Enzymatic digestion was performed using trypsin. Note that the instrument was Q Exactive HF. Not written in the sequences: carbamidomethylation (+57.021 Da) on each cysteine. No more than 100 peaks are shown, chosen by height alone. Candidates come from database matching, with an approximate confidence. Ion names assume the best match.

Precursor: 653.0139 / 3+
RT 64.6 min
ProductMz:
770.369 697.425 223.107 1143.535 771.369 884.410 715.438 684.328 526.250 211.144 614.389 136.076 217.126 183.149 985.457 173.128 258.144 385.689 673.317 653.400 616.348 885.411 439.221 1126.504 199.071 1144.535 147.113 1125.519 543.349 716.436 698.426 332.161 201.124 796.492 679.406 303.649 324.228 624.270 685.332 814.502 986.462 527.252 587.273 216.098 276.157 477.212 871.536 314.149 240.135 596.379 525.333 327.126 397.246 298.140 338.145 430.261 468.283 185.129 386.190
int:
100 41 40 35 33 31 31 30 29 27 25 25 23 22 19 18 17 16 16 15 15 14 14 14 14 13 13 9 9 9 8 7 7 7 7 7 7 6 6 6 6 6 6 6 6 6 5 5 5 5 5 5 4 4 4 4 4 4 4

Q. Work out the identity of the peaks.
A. 770.369 is y6; 697.425 is b7-H2O; 1143.535 is y10; 771.369 is y6 isotope; 884.410 is y7; 715.438 is b7; 526.250 is y4; 614.389 is b6; 136.076 is imm Y; 985.457 is y8; 173.128 is int. TV-CO; 258.144 is y2-H2O; 385.689 is y6++; 673.317 is y5; 885.411 is y7 isotope; 439.221 is y3; 1126.504 is y10-NH3; 1144.535 is y10 isotope; 147.113 is y1; 1125.519 is y10-H2O; 543.349 is b5; 716.436 is b7 isotope; 698.426 is b7-H2O isotope; 332.161 is int. PFS; 201.124 is int. TV; 796.492 is b8-H2O; 624.270 is int. PFSYE; 814.502 is b8; 986.462 is y8 isotope; 527.252 is y4 isotope; 216.098 is int. TN; 276.157 is y2; 871.536 is b9; 314.149 is int. PFS-H2O; 596.379 is b6-H2O; 525.333 is b5-H2O; 430.261 is b4; 185.129 is int. LA; 386.190 is y6++ isotope

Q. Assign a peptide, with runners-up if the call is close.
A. {"KTVTLATVGTTNPFSYEK": 0.99}